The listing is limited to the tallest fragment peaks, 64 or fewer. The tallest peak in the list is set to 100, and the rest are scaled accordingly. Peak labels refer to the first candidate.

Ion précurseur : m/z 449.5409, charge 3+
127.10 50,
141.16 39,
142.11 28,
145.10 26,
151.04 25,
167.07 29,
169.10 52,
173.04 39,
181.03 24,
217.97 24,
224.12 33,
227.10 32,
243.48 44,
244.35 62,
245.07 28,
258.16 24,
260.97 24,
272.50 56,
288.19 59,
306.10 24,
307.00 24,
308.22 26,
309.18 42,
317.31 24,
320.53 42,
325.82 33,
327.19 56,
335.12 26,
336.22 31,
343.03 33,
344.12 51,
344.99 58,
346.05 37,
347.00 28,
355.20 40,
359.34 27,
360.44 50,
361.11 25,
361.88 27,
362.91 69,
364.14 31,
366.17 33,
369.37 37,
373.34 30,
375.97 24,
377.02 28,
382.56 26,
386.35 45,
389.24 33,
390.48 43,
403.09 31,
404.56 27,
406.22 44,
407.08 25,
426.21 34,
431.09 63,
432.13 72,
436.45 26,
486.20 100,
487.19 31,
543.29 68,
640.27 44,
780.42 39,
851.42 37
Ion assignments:
288.19 → y2 +LR
389.24 → y3 +T
486.20 → y4 +P
543.29 → y5 +G
640.27 → y6 +P
320.53 → y6^2+
404.56 → y7^2+ +S[+79.9663]
173.04 → b2 +GD
151.04 → b3^2+ +Q
403.09 → b8^2+
431.09 → b9^2+ +G
145.10 → a2 or y2^2+
487.19 → y4 iso1
Peptide call: GDQPAAS[+79.9663]PGPTLR
Est. probability: 0.99
Modified residues: phosphorylation on S7 | Bonds covered: 8 of 12 | From protein: SH3 and multiple ankyrin repeat domains protein 3 (Shank3, Q4ACU6) | Location: 381-393 | Measured neutral mass: 1345.601 Da

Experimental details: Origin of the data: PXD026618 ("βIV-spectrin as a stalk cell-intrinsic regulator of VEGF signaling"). The sample under study is from Mus musculus. Sample details: material: endothelial cells; extract: phosphopeptide enrichment, Fe-NTA. These spectra were measured on Orbitrap Fusion Lumos. MS2 resolution: low (0.5 m/z tolerance).